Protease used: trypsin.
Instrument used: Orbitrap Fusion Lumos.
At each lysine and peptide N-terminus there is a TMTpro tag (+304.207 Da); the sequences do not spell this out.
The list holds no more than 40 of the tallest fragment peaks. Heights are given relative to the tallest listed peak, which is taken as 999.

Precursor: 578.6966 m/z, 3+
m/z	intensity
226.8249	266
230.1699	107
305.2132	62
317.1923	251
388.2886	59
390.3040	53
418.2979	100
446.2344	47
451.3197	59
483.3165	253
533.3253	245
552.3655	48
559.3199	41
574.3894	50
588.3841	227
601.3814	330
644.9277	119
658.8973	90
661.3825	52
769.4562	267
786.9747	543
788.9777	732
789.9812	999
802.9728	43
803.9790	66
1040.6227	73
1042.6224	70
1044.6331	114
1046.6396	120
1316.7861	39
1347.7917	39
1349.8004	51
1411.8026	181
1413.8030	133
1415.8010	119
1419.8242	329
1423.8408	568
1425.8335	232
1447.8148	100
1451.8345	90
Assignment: LDKPLLEAAR
Confidence in the match: 0.99
Monoisotopic mass: 1733.0697 Da
Precursor mass error: -1.0 ppm
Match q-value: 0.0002
Stretches of unproven order: P4-L5, A8-R10
Fragment ions: 305.2132 [cleaved tag]; 317.1923 [y3]; 390.3040 [a1]; 418.2979 [b1]; 446.2344 [y4]; 483.3165 [b3(2+)]; 533.3253 [b2]; 559.3199 [y5]; 588.3841 [b5(2+)]; 601.3814 [y8(2+)]; 644.9277 [b6(2+)]; 658.8973 [y9(2+)]; 769.4562 [y7]; 1316.7861 [y9]